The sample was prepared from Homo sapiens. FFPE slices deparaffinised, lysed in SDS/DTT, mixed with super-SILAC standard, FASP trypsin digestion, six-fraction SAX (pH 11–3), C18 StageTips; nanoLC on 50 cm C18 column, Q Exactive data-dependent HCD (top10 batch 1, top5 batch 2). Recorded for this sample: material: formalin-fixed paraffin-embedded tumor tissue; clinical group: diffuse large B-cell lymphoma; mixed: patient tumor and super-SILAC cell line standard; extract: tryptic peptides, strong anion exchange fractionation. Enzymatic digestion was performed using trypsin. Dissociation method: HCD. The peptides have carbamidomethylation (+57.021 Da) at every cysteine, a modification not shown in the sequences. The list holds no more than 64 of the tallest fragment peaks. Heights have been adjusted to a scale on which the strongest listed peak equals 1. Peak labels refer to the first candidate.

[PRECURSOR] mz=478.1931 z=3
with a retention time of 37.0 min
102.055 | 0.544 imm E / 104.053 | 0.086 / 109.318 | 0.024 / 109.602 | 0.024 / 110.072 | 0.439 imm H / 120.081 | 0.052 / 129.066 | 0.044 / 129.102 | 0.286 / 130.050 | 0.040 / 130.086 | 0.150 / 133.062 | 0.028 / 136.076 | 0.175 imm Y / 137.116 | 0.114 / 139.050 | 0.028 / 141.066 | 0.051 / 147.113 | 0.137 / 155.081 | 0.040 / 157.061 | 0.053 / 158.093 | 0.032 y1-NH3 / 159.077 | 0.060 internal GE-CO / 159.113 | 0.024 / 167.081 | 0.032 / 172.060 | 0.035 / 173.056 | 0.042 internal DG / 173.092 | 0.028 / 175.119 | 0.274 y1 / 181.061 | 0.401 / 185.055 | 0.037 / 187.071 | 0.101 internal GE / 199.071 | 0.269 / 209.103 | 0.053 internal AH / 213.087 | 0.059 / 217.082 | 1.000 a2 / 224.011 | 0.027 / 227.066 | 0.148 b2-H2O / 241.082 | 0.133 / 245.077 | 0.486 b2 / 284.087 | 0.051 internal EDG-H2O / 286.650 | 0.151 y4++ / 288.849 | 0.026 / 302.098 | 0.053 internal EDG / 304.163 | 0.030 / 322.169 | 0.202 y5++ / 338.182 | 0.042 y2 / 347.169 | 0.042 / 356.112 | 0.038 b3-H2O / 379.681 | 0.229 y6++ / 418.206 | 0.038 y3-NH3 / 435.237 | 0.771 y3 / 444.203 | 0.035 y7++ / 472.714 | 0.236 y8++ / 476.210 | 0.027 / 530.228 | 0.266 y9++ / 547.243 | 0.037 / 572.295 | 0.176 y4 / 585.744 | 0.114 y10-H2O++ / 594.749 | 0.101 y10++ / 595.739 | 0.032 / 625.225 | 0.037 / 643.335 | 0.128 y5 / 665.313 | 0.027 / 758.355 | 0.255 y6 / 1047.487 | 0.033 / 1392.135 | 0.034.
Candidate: DEEDGEN[+0.9840]AHPYR [99%]
Mass error: +2.5 ppm
Source protein: SAM domain-containing protein SAMSN-1 (SAMSN1, Q9NSI8)
Position in protein: 94-105
Neutral mass: 1431.557 Da
Order not fixed by the main ion series: D1-E2